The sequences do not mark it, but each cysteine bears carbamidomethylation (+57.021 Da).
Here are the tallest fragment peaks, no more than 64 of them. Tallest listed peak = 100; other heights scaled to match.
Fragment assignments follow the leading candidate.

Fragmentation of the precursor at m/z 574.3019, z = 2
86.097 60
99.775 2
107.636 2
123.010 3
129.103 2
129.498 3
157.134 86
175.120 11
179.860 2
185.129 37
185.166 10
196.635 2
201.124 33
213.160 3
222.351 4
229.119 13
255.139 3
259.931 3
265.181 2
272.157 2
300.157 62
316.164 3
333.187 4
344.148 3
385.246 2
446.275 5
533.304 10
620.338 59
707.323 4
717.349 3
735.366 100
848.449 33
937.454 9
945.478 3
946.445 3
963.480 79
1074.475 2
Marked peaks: 175.120 [y1], 333.187 [y3], 446.275 [y4], 533.304 [y5], 735.366 [y7], 848.449 [y8], 963.480 [y9], 185.129 [b2], 300.157 [b3], 316.164 [y3-NH3], 717.349 [y7-H2O], 945.478 [y9-H2O], 946.445 [y9-NH3], 157.134 [a2], 272.157 [a3], 201.124 [internal-IS], 229.119 [internal-LD], 86.097 [immonium L/I]
Sequence: ALDISDSITGR (likely) / ALIDSDSITGR (unlikely)
The order of two neighbouring residues is in doubt.
Precursor neutral mass: 1146.589 Da

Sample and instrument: The sample was sourced from Verticillium dahliae JR2. Conditions of this sample: strain: JR2; material: mycelium; medium: potato dextrose medium; time: 72 h growth; extract: GFP-Trap affinity pull-down. Digestion protease: trypsin. Spectrometer: Q Exactive HF. Fragment m/z values are singly charged equivalents where a charge could be assigned, and as recorded otherwise.